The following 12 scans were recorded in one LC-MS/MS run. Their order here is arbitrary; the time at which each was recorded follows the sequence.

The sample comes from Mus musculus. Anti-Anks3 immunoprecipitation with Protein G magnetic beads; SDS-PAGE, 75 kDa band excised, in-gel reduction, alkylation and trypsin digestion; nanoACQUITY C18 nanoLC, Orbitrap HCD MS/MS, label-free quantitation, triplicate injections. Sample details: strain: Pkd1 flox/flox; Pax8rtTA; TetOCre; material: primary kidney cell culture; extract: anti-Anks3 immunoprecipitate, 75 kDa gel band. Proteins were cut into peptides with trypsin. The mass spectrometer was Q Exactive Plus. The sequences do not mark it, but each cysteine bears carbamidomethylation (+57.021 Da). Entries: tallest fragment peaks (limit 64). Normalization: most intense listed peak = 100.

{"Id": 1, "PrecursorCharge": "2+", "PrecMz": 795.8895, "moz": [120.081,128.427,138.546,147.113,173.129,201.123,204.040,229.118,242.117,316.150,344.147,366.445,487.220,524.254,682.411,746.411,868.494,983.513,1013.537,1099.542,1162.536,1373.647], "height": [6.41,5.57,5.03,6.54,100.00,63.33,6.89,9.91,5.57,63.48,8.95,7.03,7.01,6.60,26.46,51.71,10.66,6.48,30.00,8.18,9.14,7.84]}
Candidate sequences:
1. SLDLDDWPM[Oxidation]ELIK 0.99
Annotated peaks:
147.113 → y1
173.129 → a2
201.123 → b2
229.118 → internal LD
316.150 → b3
344.147 → internal DLD
487.220 → internal PM[Oxidation]EL
682.411 → y6-CH4SO
746.411 → y6
868.494 → y7-CH4SO
983.513 → y8-CH4SO
1162.536 → y9
1373.647 → y11-NH3
Eluted at 148.4 min

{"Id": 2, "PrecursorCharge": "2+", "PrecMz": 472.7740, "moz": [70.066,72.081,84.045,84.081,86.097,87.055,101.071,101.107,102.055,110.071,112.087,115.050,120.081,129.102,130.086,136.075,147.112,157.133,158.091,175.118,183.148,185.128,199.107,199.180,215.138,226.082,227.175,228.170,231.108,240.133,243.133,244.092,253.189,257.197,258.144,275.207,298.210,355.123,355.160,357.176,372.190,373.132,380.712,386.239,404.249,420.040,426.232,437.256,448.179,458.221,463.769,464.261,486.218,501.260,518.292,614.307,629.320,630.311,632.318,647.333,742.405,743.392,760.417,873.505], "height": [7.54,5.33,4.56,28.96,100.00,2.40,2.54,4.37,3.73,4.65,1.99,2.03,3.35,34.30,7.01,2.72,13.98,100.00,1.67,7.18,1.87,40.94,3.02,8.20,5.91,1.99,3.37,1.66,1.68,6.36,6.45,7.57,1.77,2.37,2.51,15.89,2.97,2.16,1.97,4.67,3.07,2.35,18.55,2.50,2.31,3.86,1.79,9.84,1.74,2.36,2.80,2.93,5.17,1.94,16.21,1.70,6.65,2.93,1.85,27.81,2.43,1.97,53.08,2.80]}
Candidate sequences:
1. ALLENEKK 0.99
Annotated peaks:
84.045 → immonium E-H2O
84.081 → immonium K-NH3
86.097 → immonium L/I
87.055 → immonium N
101.107 → immonium K
102.055 → immonium E
129.102 → y1-H2O
130.086 → y1-NH3
147.112 → y1
157.133 → a2
185.128 → b2
199.180 → internal LL-CO
215.138 → internal LE-CO
226.082 → internal EN-H2O
227.175 → internal LL
240.133 → internal EK-H2O
243.133 → internal LE
244.092 → internal EN
257.197 → y2-H2O
258.144 → internal EK
275.207 → y2
298.210 → b3
355.123 → internal ENE-H2O
357.176 → internal LEN
373.132 → internal ENE
380.712 → y6 2+
386.239 → y3-H2O
404.249 → y3
437.256 → y7 2+
463.769 → p-H2O 2+
464.261 → p-NH3 2+
486.218 → internal LENE
501.260 → y4-NH3
518.292 → y4
629.320 → y5-H2O
630.311 → y5-NH3
647.333 → y5
742.405 → y6-H2O
743.392 → y6-NH3
760.417 → y6
873.505 → y7
Eluted at 28.2 min

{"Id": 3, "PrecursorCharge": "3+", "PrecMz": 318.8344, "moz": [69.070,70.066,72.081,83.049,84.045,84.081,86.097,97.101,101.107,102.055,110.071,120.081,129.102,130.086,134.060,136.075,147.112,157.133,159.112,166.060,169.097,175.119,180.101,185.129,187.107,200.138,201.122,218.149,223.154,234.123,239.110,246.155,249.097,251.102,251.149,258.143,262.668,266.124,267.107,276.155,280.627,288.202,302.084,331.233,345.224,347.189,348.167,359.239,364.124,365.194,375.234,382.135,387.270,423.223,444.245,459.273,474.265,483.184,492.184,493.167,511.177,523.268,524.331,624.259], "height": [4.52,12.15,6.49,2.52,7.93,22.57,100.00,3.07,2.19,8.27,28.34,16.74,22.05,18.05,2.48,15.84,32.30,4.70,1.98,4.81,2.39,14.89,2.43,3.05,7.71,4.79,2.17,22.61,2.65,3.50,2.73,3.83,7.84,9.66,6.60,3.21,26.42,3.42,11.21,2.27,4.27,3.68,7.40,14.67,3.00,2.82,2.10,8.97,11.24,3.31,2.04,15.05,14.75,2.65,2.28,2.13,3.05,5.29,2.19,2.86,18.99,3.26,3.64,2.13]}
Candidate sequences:
1. HEDELLAK 0.99
Annotated peaks:
84.045 → immonium E-H2O
84.081 → immonium K-NH3
86.097 → immonium L/I
101.107 → immonium K
102.055 → immonium E
110.071 → immonium H
129.102 → y1-H2O
130.086 → y1-NH3
134.060 → b2 2+
147.112 → y1
157.133 → internal LA-CO
185.129 → internal LA
200.138 → y2-H2O
201.122 → y2-NH3
218.149 → y2
239.110 → a2
249.097 → b2-H2O
267.107 → b2
331.233 → y3
364.124 → b3-H2O
382.135 → b3
483.184 → a4
493.167 → b4-H2O
511.177 → b4
624.259 → b5
Eluted at 34.9 min

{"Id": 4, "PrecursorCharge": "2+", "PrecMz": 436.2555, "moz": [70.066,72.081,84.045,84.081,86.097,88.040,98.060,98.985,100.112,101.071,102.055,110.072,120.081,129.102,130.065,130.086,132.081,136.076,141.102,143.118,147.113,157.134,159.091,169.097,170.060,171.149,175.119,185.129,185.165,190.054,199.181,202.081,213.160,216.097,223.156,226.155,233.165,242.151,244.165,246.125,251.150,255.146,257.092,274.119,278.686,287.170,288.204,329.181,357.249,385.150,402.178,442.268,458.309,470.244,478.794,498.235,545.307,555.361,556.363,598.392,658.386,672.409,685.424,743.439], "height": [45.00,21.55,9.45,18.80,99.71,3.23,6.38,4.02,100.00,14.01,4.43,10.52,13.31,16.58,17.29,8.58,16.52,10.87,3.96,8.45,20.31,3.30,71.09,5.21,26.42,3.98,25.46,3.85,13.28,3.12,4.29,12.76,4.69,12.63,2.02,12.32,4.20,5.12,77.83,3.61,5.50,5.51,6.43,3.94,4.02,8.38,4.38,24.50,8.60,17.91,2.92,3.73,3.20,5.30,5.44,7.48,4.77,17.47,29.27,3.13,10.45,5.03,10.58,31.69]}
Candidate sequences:
1. WSQIIPK 0.99
Annotated peaks:
70.066 → immonium P
84.045 → immonium Q-NH3
84.081 → immonium K-NH3
86.097 → immonium L/I
101.071 → immonium Q
129.102 → y1-H2O
130.086 → y1-NH3
147.113 → y1
159.091 → immonium W
226.155 → y2-H2O
244.165 → y2
246.125 → a2
274.119 → b2
329.181 → internal SQI
357.249 → y3
385.150 → b3-NH3
402.178 → b3
442.268 → internal SQII
498.235 → b4-NH3
598.392 → y5
685.424 → y6
Eluted at 72.4 min

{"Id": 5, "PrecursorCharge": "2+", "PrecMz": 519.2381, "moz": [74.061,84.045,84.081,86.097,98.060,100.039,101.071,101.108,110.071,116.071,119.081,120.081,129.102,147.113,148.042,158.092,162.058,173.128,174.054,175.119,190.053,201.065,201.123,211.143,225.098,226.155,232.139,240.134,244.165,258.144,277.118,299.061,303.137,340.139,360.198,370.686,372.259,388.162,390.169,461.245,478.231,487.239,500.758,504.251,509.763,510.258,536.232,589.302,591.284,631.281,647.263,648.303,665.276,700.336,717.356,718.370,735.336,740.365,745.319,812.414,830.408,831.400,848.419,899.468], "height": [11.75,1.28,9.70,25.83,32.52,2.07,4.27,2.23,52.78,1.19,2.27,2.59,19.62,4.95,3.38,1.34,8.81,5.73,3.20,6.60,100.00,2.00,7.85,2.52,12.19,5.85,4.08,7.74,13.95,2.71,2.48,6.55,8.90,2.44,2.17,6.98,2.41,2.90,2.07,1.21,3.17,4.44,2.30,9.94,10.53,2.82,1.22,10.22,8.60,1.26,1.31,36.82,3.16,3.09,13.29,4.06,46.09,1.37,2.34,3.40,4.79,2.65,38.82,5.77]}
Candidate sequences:
1. [Acetyl]-M[Oxidation]LSGSGSQGR 0.99
Annotated peaks:
84.045 → immonium Q-NH3
86.097 → immonium L/I
101.071 → immonium Q
158.092 → y1-NH3
162.058 → a1
173.128 → internal LS-CO
175.119 → y1
190.053 → b1
201.123 → internal LS
232.139 → y2
240.134 → internal LSG-H2O
258.144 → internal LSG
303.137 → b2
360.198 → y3
390.169 → b3
487.239 → p-CH4SO 2+
504.251 → y5
591.284 → y6
631.281 → y7-NH3
648.303 → y7
735.336 → y8
830.408 → y9-H2O
831.400 → y9-NH3
848.419 → y9
Eluted at 31.3 min

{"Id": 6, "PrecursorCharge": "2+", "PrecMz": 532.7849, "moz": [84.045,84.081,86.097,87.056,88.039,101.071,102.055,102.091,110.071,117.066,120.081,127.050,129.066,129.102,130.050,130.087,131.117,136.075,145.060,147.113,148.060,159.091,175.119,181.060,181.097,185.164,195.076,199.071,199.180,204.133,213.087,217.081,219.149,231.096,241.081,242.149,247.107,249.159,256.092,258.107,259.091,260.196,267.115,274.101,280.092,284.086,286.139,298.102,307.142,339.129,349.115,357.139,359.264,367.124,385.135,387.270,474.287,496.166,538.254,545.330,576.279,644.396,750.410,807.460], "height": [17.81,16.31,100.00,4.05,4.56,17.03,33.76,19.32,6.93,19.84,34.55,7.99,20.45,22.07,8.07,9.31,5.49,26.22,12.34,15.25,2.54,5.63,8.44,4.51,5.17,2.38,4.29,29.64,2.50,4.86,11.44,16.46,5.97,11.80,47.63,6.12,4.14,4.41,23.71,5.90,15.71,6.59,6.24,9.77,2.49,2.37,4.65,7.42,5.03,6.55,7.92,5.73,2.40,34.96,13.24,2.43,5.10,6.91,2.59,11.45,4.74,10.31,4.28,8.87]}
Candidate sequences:
1. GAEYVADVLK 0.99
Annotated peaks:
84.045 → immonium E-H2O
84.081 → immonium K-NH3
86.097 → immonium L/I
88.039 → immonium D
101.071 → a2
102.055 → immonium E
129.066 → b2
129.102 → y1-H2O
130.087 → y1-NH3
136.075 → immonium Y
147.113 → y1
258.107 → b3
260.196 → y2
286.139 → internal VAD
359.264 → y3
474.287 → y4
545.330 → y5
644.396 → y6
807.460 → y7
Eluted at 91.9 min

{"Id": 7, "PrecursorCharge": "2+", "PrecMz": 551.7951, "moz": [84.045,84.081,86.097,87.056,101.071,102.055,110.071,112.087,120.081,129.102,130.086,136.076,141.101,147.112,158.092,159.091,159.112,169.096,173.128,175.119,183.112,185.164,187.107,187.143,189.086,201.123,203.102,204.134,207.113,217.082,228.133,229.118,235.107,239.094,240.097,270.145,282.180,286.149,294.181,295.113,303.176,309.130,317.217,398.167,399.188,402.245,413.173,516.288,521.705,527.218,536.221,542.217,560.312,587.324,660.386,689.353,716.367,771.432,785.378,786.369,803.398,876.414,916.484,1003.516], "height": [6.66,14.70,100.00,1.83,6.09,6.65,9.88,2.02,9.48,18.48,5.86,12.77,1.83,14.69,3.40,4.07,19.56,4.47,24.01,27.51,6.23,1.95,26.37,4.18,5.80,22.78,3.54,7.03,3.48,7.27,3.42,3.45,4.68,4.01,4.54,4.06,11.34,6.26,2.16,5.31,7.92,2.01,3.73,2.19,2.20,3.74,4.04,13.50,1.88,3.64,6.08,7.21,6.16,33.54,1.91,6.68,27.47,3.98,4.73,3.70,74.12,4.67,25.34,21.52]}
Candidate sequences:
1. VSLSEANVQR 0.99
Annotated peaks:
84.045 → immonium E-H2O
86.097 → immonium L/I
87.056 → immonium N
101.071 → immonium Q
102.055 → immonium E
112.087 → immonium R-NH3
158.092 → y1-NH3
159.112 → a2
169.096 → b2-H2O
173.128 → internal SL-CO
175.119 → y1
183.112 → internal SL-H2O
187.107 → b2
189.086 → internal SE-CO
201.123 → internal SL
217.082 → internal SE
228.133 → internal VQ
282.180 → b3-H2O
286.149 → y2-NH3
303.176 → y2
402.245 → y3
516.288 → y4
587.324 → y5
716.367 → y6
786.369 → y7-NH3
803.398 → y7
916.484 → y8
1003.516 → y9
Eluted at 49.3 min

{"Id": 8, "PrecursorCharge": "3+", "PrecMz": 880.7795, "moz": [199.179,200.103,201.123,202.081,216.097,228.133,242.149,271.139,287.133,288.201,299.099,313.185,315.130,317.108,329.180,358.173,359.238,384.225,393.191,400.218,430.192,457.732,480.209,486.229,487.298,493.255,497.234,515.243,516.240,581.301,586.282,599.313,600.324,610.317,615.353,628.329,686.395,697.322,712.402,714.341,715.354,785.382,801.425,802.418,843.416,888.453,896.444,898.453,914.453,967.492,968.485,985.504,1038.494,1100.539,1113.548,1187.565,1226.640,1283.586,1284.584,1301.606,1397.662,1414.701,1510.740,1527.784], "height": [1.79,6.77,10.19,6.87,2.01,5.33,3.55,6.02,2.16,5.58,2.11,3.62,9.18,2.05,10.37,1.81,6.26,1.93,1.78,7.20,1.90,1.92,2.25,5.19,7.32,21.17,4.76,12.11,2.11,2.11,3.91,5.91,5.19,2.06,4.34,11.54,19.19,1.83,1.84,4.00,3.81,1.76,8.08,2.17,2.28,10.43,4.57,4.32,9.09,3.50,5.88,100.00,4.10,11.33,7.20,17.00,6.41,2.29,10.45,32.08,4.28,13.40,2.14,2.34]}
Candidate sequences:
1. SLQADISQAAQIINSDPSDAQQALR 0.99
Annotated peaks:
200.103 → internal QA
201.123 → b2
202.081 → internal NS
216.097 → internal SQ
228.133 → internal IN
242.149 → internal LQ
271.139 → internal QAA
287.133 → internal SQA
288.201 → y2
299.099 → internal NSD-H2O
313.185 → internal LQA
315.130 → internal QAD
317.108 → internal NSD
329.180 → b3
358.173 → internal SQAA
359.238 → y3
384.225 → internal AAQI
400.218 → b4
430.192 → internal INSD
487.298 → y4
493.255 → y9 2+
497.234 → b5-H2O
515.243 → b5
610.317 → b6-H2O
615.353 → y5
628.329 → b6
686.395 → y6
715.354 → b7
801.425 → y7
843.416 → b8
888.453 → y8
896.444 → b9-H2O
914.453 → b9
967.492 → b10-H2O
968.485 → b10-NH3
985.504 → b10
1100.539 → y10
1113.548 → b11
1187.565 → y11
1226.640 → b12
1283.586 → y12-H2O
1284.584 → y12-NH3
1301.606 → y12
1397.662 → y13-NH3
1414.701 → y13
1510.740 → y14-NH3
1527.784 → y14
Eluted at 141.7 min

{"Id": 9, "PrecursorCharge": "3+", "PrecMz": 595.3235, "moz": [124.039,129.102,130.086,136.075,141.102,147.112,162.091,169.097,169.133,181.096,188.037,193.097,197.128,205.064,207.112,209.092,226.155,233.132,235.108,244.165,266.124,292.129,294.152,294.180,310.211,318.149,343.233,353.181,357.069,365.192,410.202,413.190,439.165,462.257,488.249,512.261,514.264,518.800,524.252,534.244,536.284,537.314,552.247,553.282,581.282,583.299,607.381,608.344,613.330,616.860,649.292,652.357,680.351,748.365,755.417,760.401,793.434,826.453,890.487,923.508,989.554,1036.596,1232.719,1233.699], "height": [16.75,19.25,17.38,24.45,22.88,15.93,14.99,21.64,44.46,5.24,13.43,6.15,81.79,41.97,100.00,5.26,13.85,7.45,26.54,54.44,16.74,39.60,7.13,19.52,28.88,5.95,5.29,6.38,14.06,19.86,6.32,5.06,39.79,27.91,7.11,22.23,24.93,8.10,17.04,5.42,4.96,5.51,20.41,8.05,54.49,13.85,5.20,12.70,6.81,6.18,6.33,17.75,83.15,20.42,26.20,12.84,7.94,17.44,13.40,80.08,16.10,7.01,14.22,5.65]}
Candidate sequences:
1. SFGM[Oxidation]IPVLPAFAGHVPK 0.99
Annotated peaks:
129.102 → y1-H2O
130.086 → y1-NH3
141.102 → internal PA-CO
147.112 → y1
169.097 → internal PA
169.133 → internal PV-CO
197.128 → internal PV
205.064 → internal GM[Oxidation]
207.112 → a2
226.155 → y2-H2O
235.108 → b2
244.165 → y2
266.124 → internal AGH
292.129 → b3
310.211 → internal IPV
318.149 → internal GM[Oxidation]I
343.233 → y3
365.192 → internal AGHV
413.190 → internal FAGH
439.165 → b4
462.257 → y9 2+
488.249 → b5-CH4SO
518.800 → y10 2+
524.252 → a5
537.314 → y5
552.247 → b5
581.282 → internal PAFAGH
608.344 → y6
616.860 → y12 2+
649.292 → b6
748.365 → b7
755.417 → y7
826.453 → y8
923.508 → y9
1036.596 → y10
1232.719 → y12
Eluted at 137.2 min

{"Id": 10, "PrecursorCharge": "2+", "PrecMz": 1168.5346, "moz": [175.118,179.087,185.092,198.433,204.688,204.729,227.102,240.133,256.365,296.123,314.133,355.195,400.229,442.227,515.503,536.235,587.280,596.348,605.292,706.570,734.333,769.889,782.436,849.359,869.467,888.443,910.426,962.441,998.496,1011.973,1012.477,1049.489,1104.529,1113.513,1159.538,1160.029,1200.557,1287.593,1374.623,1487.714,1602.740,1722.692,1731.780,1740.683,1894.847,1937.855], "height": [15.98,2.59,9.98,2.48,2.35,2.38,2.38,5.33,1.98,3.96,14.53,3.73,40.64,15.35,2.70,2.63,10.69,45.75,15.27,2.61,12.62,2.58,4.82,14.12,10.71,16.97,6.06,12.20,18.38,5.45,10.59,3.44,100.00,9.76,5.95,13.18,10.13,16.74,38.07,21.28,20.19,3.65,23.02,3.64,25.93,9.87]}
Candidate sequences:
1. SPEKYEDLSSSDESWPVPQR 0.99
Annotated peaks:
175.118 → y1
185.092 → b2
227.102 → internal PE
296.123 → b3-H2O
314.133 → b3
355.195 → internal PEK
400.229 → y3
442.227 → b4
536.235 → internal KYED
587.280 → b5-H2O
596.348 → y5
605.292 → b5
734.333 → b6
782.436 → y6
849.359 → b7
869.467 → y7
962.441 → b8
998.496 → y8
1011.973 → y17 2+
1012.477 → y17 2+ isotope
1049.489 → b9
1113.513 → y9
1159.538 → p-H2O 2+
1160.029 → p-NH3 2+
1200.557 → y10
1287.593 → y11
1374.623 → y12
1487.714 → y13
1602.740 → y14
1722.692 → b15-H2O
1731.780 → y15
1894.847 → y16
Eluted at 88.2 min

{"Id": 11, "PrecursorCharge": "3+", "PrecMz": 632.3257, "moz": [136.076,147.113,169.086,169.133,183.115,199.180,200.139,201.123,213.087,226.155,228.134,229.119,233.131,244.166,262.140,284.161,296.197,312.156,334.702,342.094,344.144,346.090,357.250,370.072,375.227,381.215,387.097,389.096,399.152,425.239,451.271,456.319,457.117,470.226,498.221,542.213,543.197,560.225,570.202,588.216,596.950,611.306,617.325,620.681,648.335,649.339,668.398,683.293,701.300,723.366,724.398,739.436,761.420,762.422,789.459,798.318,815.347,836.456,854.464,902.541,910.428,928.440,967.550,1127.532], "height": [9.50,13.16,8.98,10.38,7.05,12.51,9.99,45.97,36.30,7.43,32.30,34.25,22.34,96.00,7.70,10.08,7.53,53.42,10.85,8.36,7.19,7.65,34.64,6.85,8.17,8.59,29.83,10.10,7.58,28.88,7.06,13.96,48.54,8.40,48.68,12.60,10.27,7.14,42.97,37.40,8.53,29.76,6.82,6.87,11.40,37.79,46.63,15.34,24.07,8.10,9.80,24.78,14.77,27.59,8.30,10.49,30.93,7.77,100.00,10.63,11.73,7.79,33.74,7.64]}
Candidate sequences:
1. EDDDLLNLIDAPDVLPK 0.99
Annotated peaks:
147.113 → y1
200.139 → internal LN-CO
201.123 → internal DL-CO
213.087 → internal PD
226.155 → y2-H2O
228.134 → internal LN
229.119 → internal DL
244.166 → y2
312.156 → internal PDV
334.702 → y6 2+
342.094 → b3-H2O
344.144 → internal DDL
346.090 → internal DDD
357.250 → y3
399.152 → internal DAPD
425.239 → internal PDVL
456.319 → y4
457.117 → b4-H2O
560.225 → a5
570.202 → b5-H2O
588.216 → b5
668.398 → y6
683.293 → b6-H2O
701.300 → b6
739.436 → y7
798.318 → b7-NH3
815.347 → b7
836.456 → y8-H2O
854.464 → y8
967.550 → y9
Eluted at 157.5 min

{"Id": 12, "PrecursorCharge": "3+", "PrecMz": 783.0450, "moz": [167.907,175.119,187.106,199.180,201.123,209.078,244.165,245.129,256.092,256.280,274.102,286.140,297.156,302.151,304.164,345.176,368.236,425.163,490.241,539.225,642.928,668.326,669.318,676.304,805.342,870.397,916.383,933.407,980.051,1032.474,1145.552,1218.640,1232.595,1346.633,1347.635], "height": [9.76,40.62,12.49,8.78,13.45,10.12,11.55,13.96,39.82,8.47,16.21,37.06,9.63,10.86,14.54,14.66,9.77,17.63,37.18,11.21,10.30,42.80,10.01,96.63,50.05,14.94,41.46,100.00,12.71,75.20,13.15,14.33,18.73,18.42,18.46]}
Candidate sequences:
1. GTDVDVGPFLNSLVQEGEWER 0.99
Annotated peaks:
175.119 → y1
201.123 → internal SL
245.129 → internal PF
256.092 → b3-H2O
274.102 → b3
302.151 → internal GPF
304.164 → y2
490.241 → y3
676.304 → y5
805.342 → y6
870.397 → b9-H2O
916.383 → y7-NH3
933.407 → y7
1032.474 → y8
1145.552 → y9
1232.595 → y10
1346.633 → y11
1347.635 → y11 isotope
Eluted at 156.3 min